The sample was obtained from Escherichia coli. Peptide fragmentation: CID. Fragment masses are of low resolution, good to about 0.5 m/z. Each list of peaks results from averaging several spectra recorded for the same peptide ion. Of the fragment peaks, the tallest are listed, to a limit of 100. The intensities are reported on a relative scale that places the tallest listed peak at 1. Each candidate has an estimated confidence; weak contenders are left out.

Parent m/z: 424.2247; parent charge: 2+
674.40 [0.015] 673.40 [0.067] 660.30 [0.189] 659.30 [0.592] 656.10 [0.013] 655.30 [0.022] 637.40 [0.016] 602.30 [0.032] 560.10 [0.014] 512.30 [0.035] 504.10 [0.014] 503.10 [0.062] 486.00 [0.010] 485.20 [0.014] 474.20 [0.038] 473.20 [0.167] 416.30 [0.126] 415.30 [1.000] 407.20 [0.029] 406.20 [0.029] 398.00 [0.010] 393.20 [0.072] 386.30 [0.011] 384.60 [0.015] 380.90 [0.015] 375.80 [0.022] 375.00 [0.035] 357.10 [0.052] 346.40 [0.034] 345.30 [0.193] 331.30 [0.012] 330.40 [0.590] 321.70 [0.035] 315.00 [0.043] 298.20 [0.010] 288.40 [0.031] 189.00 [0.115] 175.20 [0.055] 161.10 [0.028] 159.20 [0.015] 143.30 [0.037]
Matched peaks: 175.20 -> y(1) | 345.30 -> y(3) | 473.20 -> y(4) | 659.30 -> y(5) | 330.40 -> y(5)++ | 189.00 -> b(2) | 375.00 -> b(3) | 503.10 -> b(4) | 673.40 -> b(6) | 357.10 -> b(3)-H2O | 655.30 -> b(6)-H2O | 161.10 -> a(2) | 415.30 -> p-H2O++ | 474.20 -> y(4) isotope | 504.10 -> b(4) isotope | 660.30 -> y(5) isotope | 674.40 -> b(6) isotope
Proposed peptide: STWQGIR 0.99
Elemental formula: C37H58N12O11; Calculated monoisotopic mass: 846.4348 Da; Matched intensity: 83%; Residues whose order the peaks leave open: S1-T2, G5-I6